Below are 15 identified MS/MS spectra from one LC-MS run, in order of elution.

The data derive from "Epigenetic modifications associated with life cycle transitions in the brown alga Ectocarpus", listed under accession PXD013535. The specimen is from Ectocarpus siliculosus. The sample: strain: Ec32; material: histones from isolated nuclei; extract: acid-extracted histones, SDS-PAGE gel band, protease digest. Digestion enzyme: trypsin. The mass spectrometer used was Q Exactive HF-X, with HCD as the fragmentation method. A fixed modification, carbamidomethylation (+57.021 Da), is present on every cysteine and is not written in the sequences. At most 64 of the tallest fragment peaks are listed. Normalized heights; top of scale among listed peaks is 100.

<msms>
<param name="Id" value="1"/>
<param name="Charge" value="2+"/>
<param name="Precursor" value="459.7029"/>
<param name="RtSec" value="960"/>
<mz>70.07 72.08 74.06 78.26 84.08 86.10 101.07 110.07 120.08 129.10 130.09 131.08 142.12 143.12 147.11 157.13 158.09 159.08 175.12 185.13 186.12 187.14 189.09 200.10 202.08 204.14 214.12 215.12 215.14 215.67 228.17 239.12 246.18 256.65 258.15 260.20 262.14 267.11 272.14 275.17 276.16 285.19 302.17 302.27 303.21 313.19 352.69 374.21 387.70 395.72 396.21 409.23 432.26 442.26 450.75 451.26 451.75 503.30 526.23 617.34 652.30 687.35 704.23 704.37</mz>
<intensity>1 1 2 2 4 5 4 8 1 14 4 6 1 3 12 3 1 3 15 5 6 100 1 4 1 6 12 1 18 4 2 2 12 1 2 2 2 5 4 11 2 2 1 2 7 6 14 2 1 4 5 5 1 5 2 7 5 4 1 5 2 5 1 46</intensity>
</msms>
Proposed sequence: HETASMDK 0.90
Precursor mass error: -0.0 ppm | Residues the ladder does not order: H1-E2, T3-S5
Interpreted peaks:
74.06	imm. T
84.08	imm. K-NH3
110.07	imm. H
129.10	y1-H2O+
130.09	y1-NH3+
147.11	y1+
239.12	a2+
262.14	y2+
267.11	b2+
526.23	b5+
652.30	y6+

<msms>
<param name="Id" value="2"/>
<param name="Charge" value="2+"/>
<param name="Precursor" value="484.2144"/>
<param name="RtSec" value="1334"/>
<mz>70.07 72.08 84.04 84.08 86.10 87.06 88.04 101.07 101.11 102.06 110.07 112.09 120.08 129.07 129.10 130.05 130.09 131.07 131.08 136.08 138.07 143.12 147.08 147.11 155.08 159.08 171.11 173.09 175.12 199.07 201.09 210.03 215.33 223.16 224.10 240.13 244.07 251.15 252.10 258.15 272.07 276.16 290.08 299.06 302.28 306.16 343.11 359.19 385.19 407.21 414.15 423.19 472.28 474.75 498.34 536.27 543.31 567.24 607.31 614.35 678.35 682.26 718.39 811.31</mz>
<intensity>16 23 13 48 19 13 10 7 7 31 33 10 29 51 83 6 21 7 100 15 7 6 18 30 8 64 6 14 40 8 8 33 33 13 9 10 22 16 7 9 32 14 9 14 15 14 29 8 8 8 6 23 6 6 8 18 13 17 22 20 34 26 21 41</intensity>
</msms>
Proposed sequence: ECAAIM[+15.9949]EK 0.99
Precursor mass error: -0.8 ppm | Residues the ladder does not order: E1-C2, M6-E7
Interpreted peaks:
84.04	imm. E-H2O
84.08	imm. K-NH3
86.10	imm. L/I
101.11	imm. K
102.06	a1+
129.10	y1-H2O+
130.09	y1-NH3+
147.11	y1+
258.15	y2-H2O+
272.07	b2-H2O+
290.08	b2+
343.11	b3-H2O+
359.19	y3-CH4SO+
414.15	b4-H2O+
423.19	y3+
472.28	y4-CH4SO+
536.27	y4+
543.31	y5-CH4SO+
607.31	y5+
614.35	y6-CH4SO+
678.35	y6+

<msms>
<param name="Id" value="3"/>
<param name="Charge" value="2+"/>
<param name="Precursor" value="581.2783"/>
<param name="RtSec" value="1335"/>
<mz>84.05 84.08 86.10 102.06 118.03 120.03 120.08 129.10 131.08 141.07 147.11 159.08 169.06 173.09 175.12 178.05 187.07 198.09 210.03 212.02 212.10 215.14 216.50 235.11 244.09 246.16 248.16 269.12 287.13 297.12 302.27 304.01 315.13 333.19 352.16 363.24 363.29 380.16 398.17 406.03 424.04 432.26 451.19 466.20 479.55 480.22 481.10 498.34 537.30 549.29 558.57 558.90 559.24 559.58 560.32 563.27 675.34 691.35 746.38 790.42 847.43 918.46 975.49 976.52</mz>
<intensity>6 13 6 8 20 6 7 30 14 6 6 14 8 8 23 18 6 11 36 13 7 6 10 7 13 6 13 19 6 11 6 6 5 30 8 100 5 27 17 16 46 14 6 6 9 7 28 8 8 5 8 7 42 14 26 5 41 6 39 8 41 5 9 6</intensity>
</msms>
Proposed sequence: EGGATADQVSAR 0.99
Precursor mass error: -0.1 ppm | Taxon: Ectocarpus siliculosus | Residues the ladder does not order: E1-G2
Interpreted peaks:
84.05	imm. E-H2O
102.06	a1+
159.08	a2+
169.06	b2-H2O+
175.12	y1+
187.07	b2+
244.09	b3+
246.16	y2+
287.13	a4+
297.12	b4-H2O+
315.13	b4+
333.19	y3+
398.17	b5-H2O+
432.26	y4+
560.32	y5+
675.34	y6+
746.38	y7+
847.43	y8+
918.46	y9+
975.49	y10+

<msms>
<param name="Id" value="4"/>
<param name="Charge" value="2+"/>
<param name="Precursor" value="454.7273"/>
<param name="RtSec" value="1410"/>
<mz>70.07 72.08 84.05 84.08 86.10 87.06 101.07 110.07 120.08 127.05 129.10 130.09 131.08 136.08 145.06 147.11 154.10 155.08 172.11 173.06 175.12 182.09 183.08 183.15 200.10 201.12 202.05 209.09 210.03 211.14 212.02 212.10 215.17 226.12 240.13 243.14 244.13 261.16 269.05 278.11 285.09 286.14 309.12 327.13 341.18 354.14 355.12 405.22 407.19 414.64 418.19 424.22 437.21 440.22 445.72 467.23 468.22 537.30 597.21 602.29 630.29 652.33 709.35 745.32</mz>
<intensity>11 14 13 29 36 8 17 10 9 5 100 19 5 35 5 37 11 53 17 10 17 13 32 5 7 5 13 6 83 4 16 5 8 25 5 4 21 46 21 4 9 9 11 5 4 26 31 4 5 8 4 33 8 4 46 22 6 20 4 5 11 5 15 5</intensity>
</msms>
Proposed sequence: QAGDLYNK 0.99
Precursor mass error: +0.1 ppm | Taxon: Ectocarpus siliculosus | Residues the ladder does not order: Q1-A2
Interpreted peaks:
84.05	imm. Q-NH3
84.08	imm. K-NH3
86.10	imm. L/I
87.06	imm. N
101.07	a1+
129.10	y1-H2O+
130.09	y1-NH3+
136.08	imm. Y
145.06	internal-GD-CO
147.11	y1+
172.11	a2+
173.06	internal-GD
182.09	b2-H2O+
183.08	b2-NH3+
200.10	b2+
243.14	y2-H2O+
244.13	y2-NH3+
261.16	y2+
278.11	internal-YN
286.14	internal-GDL
354.14	b4-H2O+
355.12	b4-NH3+
407.19	y3-NH3+
424.22	y3+
445.72	precursor-H2O++
467.23	b5-H2O+
537.30	y4+
630.29	b6-H2O+
652.33	y5+
709.35	y6+
745.32	b7-NH3+

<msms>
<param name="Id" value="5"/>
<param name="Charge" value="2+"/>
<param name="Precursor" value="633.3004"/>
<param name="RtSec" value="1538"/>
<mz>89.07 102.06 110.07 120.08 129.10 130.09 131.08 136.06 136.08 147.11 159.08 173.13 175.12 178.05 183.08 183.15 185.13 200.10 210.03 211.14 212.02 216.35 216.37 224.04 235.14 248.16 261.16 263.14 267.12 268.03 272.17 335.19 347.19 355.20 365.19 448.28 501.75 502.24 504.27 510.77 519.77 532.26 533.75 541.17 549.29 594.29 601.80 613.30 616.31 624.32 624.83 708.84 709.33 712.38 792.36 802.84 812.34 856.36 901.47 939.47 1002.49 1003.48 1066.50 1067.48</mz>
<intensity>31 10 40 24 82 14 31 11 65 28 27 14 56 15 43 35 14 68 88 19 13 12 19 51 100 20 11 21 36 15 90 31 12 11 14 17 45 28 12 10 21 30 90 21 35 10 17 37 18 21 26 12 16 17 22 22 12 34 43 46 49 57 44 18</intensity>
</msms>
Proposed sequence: YVGSM[+15.9949]VSDVHR 0.90
Precursor mass error: -0.6 ppm | Taxon: Ectocarpus siliculosus | Residues the ladder does not order: Y1-V2, G3-M5, S7-H10
Interpreted peaks:
110.07	imm. H
136.08	imm. Y
175.12	y1+
235.14	a2+
263.14	b2+
502.24	y9++
613.30	y5+
712.38	y6+
939.47	y9-CH4SO+
1003.48	y9+

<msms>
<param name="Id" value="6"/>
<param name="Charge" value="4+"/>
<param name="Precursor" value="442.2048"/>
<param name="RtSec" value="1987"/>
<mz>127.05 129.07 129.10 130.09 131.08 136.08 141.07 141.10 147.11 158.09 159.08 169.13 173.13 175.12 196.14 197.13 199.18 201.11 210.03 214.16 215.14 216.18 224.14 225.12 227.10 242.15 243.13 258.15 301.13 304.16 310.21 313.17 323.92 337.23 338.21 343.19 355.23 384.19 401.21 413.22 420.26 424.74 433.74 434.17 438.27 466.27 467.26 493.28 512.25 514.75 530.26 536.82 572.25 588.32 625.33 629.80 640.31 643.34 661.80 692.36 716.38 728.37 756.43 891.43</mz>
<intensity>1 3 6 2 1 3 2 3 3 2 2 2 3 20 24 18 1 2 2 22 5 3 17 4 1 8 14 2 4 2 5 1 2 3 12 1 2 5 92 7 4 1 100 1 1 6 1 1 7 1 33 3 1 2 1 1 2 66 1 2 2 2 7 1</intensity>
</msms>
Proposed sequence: AGDSLFM[+15.9949]HYSGHGGSVK 0.90
Precursor mass error: +0.6 ppm | Residues the ladder does not order: A1-G2, D3-L5, F6-M7, S10-V16
Interpreted peaks:
129.07	b2+
129.10	y1-H2O+
130.09	y1-NH3+
136.08	imm. Y
147.11	y1+
514.75	y10++
661.80	y12++
728.37	y8+
891.43	y9+

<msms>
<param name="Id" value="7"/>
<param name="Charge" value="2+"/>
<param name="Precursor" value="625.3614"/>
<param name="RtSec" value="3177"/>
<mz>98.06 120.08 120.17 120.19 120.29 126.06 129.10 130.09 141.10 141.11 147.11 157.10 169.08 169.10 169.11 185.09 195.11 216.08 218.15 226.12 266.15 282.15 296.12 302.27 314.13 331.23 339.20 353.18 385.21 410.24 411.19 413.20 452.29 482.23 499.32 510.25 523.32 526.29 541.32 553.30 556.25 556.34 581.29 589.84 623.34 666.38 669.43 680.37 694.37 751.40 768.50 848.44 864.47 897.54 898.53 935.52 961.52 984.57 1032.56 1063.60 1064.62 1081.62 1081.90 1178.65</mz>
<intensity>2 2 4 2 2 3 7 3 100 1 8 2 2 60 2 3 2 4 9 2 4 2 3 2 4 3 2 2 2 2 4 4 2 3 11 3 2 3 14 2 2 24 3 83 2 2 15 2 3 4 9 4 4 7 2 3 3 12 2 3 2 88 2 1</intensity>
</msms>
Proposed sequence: APPSEVLGPALAK 0.99
Precursor mass error: +0.4 ppm | Taxon: Ectocarpus siliculosus | Residues the ladder does not order: none
Interpreted peaks:
129.10	y1-H2O+
130.09	y1-NH3+
141.10	a2+
147.11	y1+
157.10	internal-PS-CO
169.10	b2+
185.09	internal-PS
195.11	internal-PP
218.15	y2+
226.12	internal-GPA
266.15	b3+
282.15	internal-PPS
296.12	internal-PSE-H2O
314.13	internal-PSE
331.23	y3+
339.20	internal-LGPA
353.18	b4+
411.19	internal-PPSE
413.20	internal-PSEV
482.23	b5+
499.32	y5+
510.25	internal-PPSEV
526.29	internal-PSEVL
541.32	y11++
553.30	a6+
556.34	y6+
581.29	b6+
589.84	y12++
623.34	internal-PPSEVL
666.38	a7+
669.43	y7+
694.37	b7+
751.40	b8+
768.50	y8+
848.44	b9+
897.54	y9+
984.57	y10+
1032.56	b11+
1081.62	y11+

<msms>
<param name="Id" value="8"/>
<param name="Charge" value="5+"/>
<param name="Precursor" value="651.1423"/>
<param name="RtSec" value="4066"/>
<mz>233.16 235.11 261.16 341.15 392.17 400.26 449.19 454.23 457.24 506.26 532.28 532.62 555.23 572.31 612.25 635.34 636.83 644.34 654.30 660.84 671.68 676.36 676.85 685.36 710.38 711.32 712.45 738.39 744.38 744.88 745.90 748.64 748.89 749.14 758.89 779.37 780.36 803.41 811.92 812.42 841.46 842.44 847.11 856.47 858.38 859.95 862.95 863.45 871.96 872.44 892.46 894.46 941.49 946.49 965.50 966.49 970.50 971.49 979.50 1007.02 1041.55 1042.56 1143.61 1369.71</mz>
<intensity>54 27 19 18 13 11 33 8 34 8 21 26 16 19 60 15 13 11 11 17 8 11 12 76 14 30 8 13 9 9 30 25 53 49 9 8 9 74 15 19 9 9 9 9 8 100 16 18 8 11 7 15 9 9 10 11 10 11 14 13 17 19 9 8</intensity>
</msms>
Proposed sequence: IFPGGEIQFLHPKDGVFPETSNEGRVPVGK 0.90
Precursor mass error: -0.7 ppm | Taxon: Ectocarpus siliculosus | Residues the ladder does not order: I1-F2, G5-Q8, F9-H11, P12-K13, D14-V16, S21-E23, G24-V26, P27-K30
Interpreted peaks:
233.16	a2+
261.16	b2+
341.15	internal-PGGE
400.26	y4+
454.23	internal-PGGEI
457.24	y13+++
506.26	y14+++
572.31	y11++
636.83	y12++
644.34	internal-PKDGVF
671.68	y19+++
676.36	y13-H2O++
676.85	y13-NH3++
685.36	y13++
712.45	y7+
758.89	y14++
842.44	b8+
859.95	b16-NH3++
894.46	y17++
946.49	y26+++
965.50	y27+++
971.49	b9-H2O+
1007.02	y19++
1042.56	y10+
1143.61	y11+
1369.71	y13+

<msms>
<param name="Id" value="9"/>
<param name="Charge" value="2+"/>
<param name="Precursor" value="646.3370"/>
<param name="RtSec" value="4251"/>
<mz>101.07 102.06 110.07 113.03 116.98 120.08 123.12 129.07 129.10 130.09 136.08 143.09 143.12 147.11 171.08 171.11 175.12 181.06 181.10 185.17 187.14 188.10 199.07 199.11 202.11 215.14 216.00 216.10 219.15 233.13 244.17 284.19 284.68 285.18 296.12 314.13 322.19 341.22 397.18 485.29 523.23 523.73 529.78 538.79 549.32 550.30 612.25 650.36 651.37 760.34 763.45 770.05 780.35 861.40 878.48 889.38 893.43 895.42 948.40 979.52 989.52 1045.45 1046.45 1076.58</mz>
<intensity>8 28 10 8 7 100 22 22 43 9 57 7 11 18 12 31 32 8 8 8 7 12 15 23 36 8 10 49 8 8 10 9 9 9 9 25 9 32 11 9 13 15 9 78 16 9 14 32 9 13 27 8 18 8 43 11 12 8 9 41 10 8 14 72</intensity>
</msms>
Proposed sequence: TNPTDLTNIFR 0.99
Precursor mass error: +2.0 ppm | Taxon: Ectocarpus siliculosus | Residues the ladder does not order: T1-N2, N8-I9
Interpreted peaks:
120.08	imm. F
171.11	internal-PT-CO
175.12	y1+
181.10	internal-PT-H2O
187.14	internal-LT-CO
188.10	a2+
199.07	b2-NH3+
199.11	internal-PT
215.14	internal-LT
216.10	b2+
296.12	b3-NH3+
314.13	internal-PTD
322.19	y2+
529.78	y9-H2O++
538.79	y9++
549.32	y4+
650.36	y5+
763.45	y6+
878.48	y7+
979.52	y8+
1076.58	y9+

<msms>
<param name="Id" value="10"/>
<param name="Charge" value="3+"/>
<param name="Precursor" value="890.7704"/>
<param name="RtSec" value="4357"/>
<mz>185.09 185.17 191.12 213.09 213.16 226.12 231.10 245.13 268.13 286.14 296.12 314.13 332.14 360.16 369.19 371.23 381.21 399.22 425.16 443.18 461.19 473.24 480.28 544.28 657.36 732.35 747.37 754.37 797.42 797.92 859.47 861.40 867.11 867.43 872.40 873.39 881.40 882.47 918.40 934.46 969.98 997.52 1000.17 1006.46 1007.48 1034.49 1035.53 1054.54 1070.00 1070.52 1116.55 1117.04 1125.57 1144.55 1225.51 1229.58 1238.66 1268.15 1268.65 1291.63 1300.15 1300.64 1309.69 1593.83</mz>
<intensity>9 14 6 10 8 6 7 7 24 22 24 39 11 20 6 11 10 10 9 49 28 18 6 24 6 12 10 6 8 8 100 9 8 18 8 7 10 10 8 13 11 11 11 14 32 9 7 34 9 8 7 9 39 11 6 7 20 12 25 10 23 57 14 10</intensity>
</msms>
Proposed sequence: IVGDFAEAGASFITFHPEASPHVDR 0.90
Precursor mass error: +0.7 ppm | Taxon: Ectocarpus siliculosus | Residues the ladder does not order: I1-V2, G3-F5, G9-T14, P17-R25
Interpreted peaks:
185.17	a2+
213.16	b2+
732.35	b7+
934.46	y17++
969.98	y18++
1007.48	y9+
1034.49	y19++
1070.00	y20++
1144.55	y10+
1229.58	y23++
1291.63	y11+

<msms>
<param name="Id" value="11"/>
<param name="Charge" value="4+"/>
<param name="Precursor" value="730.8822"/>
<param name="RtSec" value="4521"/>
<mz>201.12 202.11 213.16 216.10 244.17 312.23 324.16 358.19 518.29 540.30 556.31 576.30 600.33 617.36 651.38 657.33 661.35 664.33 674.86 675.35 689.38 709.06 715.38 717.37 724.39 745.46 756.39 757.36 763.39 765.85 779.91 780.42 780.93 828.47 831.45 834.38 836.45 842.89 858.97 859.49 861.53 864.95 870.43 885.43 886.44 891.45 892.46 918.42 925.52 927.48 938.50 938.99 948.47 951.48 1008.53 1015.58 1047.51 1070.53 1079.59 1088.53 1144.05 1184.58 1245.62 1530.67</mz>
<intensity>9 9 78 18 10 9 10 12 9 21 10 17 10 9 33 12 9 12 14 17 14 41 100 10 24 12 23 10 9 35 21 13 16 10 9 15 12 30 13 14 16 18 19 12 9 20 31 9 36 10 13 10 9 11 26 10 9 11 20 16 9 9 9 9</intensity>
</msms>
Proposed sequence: IVVPPELGYVEGCK[+14.0157]DGNPGPIPM[+15.9949]GLGPK 0.90
Precursor mass error: +4.2 ppm | Taxon: Ectocarpus siliculosus | Residues the ladder does not order: I1-V2, P4-N17, P18-G19, P22-G26, P27-K28
Interpreted peaks:
213.16	b2+
244.17	y2+
312.23	b3+
324.16	internal-PPE
358.19	y7++
540.30	y11++
617.36	b6-H2O+
651.38	y7-CH4SO+
657.33	internal-PPELGY
715.38	y7+
828.47	y8+
870.43	y25+++
925.52	y9+
1079.59	y11+

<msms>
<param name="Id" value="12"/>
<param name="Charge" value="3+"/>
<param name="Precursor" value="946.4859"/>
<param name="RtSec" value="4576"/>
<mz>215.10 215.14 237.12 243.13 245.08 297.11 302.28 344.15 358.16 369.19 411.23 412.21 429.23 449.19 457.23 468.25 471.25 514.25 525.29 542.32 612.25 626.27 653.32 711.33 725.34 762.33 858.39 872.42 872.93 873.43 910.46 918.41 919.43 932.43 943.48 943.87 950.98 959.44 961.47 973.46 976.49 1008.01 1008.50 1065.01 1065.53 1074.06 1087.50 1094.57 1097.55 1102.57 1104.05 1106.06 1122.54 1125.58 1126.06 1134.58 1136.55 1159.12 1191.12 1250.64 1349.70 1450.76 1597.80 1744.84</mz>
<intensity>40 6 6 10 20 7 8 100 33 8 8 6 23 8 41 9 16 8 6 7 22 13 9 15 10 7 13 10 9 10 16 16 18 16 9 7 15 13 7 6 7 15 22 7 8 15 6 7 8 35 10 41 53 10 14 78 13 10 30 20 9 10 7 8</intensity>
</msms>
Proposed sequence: VDEILGPVNGVM[+15.9949]FTVKPDTGVNASSFK 0.99
Precursor mass error: +1.5 ppm | Taxon: Ectocarpus siliculosus | Residues the ladder does not order: V1-D2, P7-V8, G10-V11, P17-D18, T19-V21, N22-A23, S24-K27
Interpreted peaks:
215.10	b2+
215.14	internal-EI-CO
243.13	internal-EI
245.08	internal-DE
344.15	b3+
358.16	internal-DEI
429.23	a4+
457.23	b4+
468.25	y4+
471.25	internal-DEIL
653.32	y6+
872.93	y16++
873.43	y16++ isotope
910.46	y9+
950.98	y18++
1008.01	y19++
1074.06	y21-CH4SO++
1097.55	y21-NH3++
1102.57	y22-CH4SO++
1106.06	y21++
1122.54	y11+
1125.58	y22-H2O++
1126.06	y22-NH3++
1134.58	y22++
1159.12	y23-CH4SO++
1191.12	y23++
1250.64	y12+
1349.70	y13+
1450.76	y14+
1597.80	y15+
1744.84	y16+

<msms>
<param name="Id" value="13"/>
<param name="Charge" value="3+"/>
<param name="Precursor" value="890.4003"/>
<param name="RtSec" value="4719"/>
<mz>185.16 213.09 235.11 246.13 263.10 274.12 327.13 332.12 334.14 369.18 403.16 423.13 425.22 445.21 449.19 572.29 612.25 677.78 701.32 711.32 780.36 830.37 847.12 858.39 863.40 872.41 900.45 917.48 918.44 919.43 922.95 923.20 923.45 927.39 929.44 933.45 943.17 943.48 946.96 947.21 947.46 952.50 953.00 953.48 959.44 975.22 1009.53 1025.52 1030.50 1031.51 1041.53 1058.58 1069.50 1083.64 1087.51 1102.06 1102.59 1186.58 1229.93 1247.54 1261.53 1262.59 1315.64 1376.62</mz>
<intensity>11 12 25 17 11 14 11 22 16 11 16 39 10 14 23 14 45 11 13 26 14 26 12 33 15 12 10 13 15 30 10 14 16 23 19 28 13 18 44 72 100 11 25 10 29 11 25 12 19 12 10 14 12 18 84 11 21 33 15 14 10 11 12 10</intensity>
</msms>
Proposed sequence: IKFM[+15.9949]EDM[+15.9949]PDNTEVGTVEEFMFK 0.99
Precursor mass error: +1.6 ppm | Taxon: Ectocarpus siliculosus | Residues the ladder does not order: I1-D6, P8-T11, M20-K22
Interpreted peaks:
327.13	internal-PDN
425.22	y3+
572.29	y4+
677.78	b11++
701.32	y5+
780.36	b6+
830.37	y6+
863.40	y15-NH3++
927.39	b7+
929.44	y7+
1030.50	y8+
1069.50	y9-H2O+
1087.51	y9+
1186.58	y10+
1315.64	y11+

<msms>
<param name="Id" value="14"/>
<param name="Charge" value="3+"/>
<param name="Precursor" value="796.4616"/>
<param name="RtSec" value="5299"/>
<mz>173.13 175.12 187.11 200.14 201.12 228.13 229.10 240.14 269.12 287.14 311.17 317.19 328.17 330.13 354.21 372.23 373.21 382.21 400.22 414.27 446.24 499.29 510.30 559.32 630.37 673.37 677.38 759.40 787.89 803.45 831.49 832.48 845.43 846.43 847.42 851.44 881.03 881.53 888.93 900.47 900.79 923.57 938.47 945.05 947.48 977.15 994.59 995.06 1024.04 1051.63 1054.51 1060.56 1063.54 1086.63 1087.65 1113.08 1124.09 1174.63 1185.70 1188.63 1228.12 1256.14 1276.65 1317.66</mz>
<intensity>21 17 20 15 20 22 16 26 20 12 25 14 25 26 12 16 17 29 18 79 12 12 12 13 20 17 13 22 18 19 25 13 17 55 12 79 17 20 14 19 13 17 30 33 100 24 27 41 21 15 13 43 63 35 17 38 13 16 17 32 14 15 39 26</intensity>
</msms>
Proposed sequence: AGASLVQVYSLLVYKGPGAVPGIK 0.90
Precursor mass error: +0.2 ppm | Taxon: Ectocarpus siliculosus | Residues the ladder does not order: A1-S4, Q7-V8, Y9-L12, K15-V20, P21-K24
Interpreted peaks:
228.13	internal-GAV
269.12	b4-H2O+
287.14	b4+
372.23	a5+
382.21	b5-H2O+
400.22	b5+
414.27	y4+
446.24	internal-YKGP
499.29	b6+
831.49	y16++
923.57	y10+
945.05	y18++
994.59	y19++
1086.63	y11+
1185.70	y12+

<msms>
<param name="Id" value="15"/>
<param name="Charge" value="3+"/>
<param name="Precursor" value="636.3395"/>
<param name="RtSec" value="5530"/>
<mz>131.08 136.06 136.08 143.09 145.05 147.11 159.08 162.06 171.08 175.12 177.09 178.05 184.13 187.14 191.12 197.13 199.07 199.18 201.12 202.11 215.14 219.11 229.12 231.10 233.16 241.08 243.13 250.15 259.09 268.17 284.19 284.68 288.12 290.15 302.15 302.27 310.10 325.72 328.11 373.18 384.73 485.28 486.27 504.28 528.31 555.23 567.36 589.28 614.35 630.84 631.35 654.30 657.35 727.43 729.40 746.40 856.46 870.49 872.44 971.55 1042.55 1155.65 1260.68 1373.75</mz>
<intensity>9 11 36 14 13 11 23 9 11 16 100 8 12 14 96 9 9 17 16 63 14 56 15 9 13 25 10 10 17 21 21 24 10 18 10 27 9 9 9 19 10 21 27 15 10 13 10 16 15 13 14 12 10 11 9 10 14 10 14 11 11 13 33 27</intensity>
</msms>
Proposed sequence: AFATLLELGTKDLVEESA 0.90
Precursor mass error: +1.6 ppm | Taxon: Ectocarpus siliculosus | Residues the ladder does not order: A1-F2, T4-L5, L6-E7, L8-D12, V14-E16, S17-A18
Interpreted peaks:
159.08	y2-H2O+
177.09	y2+
191.12	a2+
219.11	b2+
288.12	y3-H2O+
290.15	b3+
373.18	b4-H2O+
486.27	b5-H2O+
504.28	b5+
630.84	b12++
631.35	b12++ isotope
746.40	b7+
872.44	y8-H2O+
1260.68	b12+
1373.75	b13+